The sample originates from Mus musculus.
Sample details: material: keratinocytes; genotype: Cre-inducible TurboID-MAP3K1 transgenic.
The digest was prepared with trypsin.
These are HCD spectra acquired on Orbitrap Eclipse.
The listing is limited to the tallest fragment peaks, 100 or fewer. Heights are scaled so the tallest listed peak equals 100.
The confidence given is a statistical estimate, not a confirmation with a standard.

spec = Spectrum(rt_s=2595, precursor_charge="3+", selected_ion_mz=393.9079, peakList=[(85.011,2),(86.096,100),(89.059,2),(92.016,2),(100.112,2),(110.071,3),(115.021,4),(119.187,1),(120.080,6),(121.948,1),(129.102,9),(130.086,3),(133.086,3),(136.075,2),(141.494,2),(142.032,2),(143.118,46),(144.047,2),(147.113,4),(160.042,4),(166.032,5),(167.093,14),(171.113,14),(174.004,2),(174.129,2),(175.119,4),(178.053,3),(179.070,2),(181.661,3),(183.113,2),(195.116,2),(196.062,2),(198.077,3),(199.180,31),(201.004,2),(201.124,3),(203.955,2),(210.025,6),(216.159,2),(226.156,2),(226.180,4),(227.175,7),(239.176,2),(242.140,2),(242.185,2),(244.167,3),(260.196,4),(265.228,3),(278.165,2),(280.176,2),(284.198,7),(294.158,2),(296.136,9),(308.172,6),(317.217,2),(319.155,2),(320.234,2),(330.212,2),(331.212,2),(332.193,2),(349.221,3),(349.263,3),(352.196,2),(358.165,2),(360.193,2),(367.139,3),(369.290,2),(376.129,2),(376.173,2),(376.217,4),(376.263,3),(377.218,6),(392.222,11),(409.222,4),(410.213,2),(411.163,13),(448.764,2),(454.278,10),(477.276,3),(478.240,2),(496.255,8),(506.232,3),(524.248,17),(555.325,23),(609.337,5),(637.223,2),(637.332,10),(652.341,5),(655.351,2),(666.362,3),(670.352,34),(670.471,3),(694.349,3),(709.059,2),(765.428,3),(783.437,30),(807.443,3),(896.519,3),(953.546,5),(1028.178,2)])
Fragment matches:
147.113	y1 +K
260.196	y2 +L
454.278	y3 +H[+57.0215]
555.325	y4 +T
278.165	y4(2+)
670.352	y5 +D
783.437	y6 +L
392.222	y6(2+)
896.519	y7 +L
448.764	y7(2+)
953.546	y8 +G
477.276	y8(2+)
227.175	b2 +IL
284.198	b3 +G
129.102	y1-H2O
130.086	y1-NH3
242.185	y2-H2O
652.341	y5-H2O
765.428	y6-H2O
199.180	a2
143.118	LG-CO internal
171.113	LG internal
280.176	H[+57.0215]L-CO internal
296.136	TH[+57.0215] internal
308.172	H[+57.0215]L internal
409.222	TH[+57.0215]L internal
411.163	DTH[+57.0215] internal
524.248	LDTH[+57.0215] internal
86.096	immonium L/I
110.071	immonium H
Proposed peptides:
  ILGLLDTH[+57.0215]LK: likely